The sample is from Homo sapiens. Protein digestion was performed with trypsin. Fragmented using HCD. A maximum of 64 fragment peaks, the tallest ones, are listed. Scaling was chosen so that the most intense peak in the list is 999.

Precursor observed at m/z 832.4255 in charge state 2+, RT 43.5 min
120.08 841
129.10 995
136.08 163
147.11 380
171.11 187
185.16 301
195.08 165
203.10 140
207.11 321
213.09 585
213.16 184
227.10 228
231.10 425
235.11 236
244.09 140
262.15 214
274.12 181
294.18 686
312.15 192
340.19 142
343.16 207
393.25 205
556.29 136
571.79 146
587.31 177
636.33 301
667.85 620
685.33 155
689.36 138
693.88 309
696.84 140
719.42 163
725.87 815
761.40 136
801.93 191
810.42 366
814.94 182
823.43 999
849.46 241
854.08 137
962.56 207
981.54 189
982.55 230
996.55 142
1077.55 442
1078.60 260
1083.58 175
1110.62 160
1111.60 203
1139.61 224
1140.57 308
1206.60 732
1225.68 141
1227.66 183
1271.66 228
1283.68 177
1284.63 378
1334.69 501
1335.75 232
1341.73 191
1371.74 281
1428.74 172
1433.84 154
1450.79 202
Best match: [Acetyl]-TSVKEDLNVNEVFK, probability 0.99
Molecular formula: C73H118N18O26 | Error: -6.0 ppm | Share of listed intensity explained: 47%
Annotation:
147.11  y1
294.18  y2
393.25  y3
636.33  y5
1077.55  y9
1206.60  y10
1334.69  y11
667.85  y11^2
231.10  b2
587.31  b5
571.79  b10^2
129.10  y1-H2O
213.09  b2-H2O
312.15  b3-H2O
203.10  a2
823.43  precursor-H2O^2
244.09  internal-NE
343.16  internal-DLN
120.08  immonium F